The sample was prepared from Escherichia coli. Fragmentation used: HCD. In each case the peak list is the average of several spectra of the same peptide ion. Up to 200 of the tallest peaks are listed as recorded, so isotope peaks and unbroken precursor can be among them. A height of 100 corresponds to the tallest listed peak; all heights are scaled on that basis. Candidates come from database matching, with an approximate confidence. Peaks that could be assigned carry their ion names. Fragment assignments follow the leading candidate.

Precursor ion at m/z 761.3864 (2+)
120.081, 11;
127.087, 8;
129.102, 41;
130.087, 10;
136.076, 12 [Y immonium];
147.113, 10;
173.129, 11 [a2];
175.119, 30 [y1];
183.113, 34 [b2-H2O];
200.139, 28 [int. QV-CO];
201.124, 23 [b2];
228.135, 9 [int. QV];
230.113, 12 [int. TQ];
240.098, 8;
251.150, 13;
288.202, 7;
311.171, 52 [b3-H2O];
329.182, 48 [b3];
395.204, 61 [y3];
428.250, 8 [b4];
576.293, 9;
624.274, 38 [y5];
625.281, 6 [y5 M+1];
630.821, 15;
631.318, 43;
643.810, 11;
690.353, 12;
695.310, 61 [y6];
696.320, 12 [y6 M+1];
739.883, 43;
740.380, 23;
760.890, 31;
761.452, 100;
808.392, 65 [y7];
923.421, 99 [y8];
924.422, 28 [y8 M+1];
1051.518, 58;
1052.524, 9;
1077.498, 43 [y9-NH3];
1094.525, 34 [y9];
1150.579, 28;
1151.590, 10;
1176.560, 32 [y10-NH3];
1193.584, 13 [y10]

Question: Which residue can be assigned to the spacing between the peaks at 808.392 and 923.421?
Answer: The interval measures 115.029 and matches aspartate (D), residue mass 115.027.

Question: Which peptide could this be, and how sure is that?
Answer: VTQVK(+43.01)DLANDGYR, probability 99%

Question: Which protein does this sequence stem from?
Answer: Large ribosomal subunit protein uL3 (rplC, P60438), residues 34 to 46.

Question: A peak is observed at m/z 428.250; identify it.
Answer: For m/z 428.250, the assignment is b4: the first 4 residues (VTQV), charge 1+.

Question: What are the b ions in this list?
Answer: b2, b3 and b4.